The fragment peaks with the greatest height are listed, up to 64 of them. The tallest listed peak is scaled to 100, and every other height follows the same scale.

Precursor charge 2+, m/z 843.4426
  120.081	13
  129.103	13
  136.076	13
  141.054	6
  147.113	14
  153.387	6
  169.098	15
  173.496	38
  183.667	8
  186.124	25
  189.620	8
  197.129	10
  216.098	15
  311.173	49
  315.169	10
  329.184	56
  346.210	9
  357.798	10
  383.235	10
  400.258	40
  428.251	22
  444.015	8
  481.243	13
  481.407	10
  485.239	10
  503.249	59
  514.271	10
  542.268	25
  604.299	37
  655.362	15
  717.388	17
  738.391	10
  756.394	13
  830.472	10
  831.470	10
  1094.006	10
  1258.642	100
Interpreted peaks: 1258.64 is y12, 503.25 is y5, 329.18 is b3, 311.17 is b3-18, 400.26 is a4, 604.30 is y6, 542.27 is int PAC(cm)VL, 428.25 is b4, 717.39 is y7, 169.10 is int PA, 216.10 is int TN, 147.11 is y1, 129.10 is y1-18, 831.47 is y8+i, 830.47 is y8, 197.13 is b2-18, 315.17 is int TNV, 485.24 is y5-18
Possible sequences:
1) LTNVPAC(cm)VLITPGDSK: probable, 90%
Mods: carboxymethylation on C7 | Calculated mass: 1684.8706 Da | Matched intensity: 68% | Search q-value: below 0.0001 | Protein's organism: Homo sapiens | Observed mass: 1684.871 Da | Order not fixed by the main ion series: L1-N3, P5-V8, P12-S15

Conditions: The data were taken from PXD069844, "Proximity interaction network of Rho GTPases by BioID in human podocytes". Biological source: Homo sapiens. Experimental condition: material: immortalized podocytes, streptavidin pulldown; treatment: BioID bait Cdc42; genotype: wild type. The proteins underwent trypsin digestion. Instrument for these spectra: Orbitrap Fusion.